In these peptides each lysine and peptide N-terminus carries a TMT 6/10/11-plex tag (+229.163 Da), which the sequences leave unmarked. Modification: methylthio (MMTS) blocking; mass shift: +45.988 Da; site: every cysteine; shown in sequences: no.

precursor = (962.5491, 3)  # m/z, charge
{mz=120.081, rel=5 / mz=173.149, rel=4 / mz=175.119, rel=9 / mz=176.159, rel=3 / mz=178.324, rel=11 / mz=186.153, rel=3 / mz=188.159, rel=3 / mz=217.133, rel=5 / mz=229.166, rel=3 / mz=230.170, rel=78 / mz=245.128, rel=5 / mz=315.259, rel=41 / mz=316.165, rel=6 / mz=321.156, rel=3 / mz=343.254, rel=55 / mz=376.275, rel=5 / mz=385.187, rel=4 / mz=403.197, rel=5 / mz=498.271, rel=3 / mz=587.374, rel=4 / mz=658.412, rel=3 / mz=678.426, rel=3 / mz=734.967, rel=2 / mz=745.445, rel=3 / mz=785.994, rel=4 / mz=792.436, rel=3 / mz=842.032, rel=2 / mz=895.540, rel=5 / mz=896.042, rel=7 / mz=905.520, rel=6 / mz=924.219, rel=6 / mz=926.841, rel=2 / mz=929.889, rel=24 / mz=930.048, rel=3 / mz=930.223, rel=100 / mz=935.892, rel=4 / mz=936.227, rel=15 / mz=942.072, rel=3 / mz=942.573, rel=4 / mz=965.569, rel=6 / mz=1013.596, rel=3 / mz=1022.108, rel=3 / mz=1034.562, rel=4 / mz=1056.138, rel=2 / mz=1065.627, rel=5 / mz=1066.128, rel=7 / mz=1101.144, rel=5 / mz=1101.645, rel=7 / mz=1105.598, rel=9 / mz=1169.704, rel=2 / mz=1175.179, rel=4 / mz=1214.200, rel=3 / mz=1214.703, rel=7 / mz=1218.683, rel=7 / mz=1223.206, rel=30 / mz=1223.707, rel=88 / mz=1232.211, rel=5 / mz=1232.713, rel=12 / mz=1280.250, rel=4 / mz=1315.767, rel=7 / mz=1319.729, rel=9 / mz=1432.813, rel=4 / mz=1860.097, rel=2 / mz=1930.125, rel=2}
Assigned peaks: 175.119 y1+; 792.436 y6+; 905.520 y7+; 1034.562 y8+; 1105.598 y9+; 1218.683 y10+; 1319.729 y11+; 1432.813 y12+; 895.540 y13++; 343.254 b1+; 587.374 b3+; 658.412 b4+; 745.445 b5+; 321.156 y2-NH3+; 930.048 y14-H3PO4++; 1930.125 y15-H3PO4+; 965.569 y15-H3PO4++; 1022.108 y16-H3PO4++; 1065.627 y17-H3PO4++; 1101.144 y18-H3PO4++; 1223.206 y20-H3PO4++; 678.426 b9-H3PO4++; 734.967 b10-H3PO4++; 842.032 b12-H3PO4++; 942.072 b14-H3PO4++; 315.259 a1+; 929.889 parent-H3PO4+++; 316.165 int. PFA; 403.197 int. PFAS; 120.081 imm. F; 230.170 cleaved tag; 896.042 y13++ 13C; 942.573 b14-H3PO4++ 13C; 1066.128 y17-H3PO4++ 13C; 1101.645 y18-H3PO4++ 13C
Candidates, best first:
* IPFASIAS(+79.97)KLTLAELNQVLYR (near certain)
Bond coverage: 13 of 20; Precursor neutral mass: 2884.625 Da; Residues whose order the peaks leave open: P2-F3, I6-S8, N16-Y20

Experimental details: organism=Mus musculus. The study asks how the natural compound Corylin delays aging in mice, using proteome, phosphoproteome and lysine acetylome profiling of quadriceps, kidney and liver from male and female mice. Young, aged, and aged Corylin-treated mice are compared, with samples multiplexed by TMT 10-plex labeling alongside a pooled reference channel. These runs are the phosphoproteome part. The sample: strain: C57BL/6J; material: quadriceps muscle; extract: TiO2 phosphopeptide enrichment (acetyl-lysine flow-through); sex: female; mixed groups: young, aged, aged + Corylin, pooled reference. The protease here was trypsin. Instrument: Orbitrap Fusion Lumos.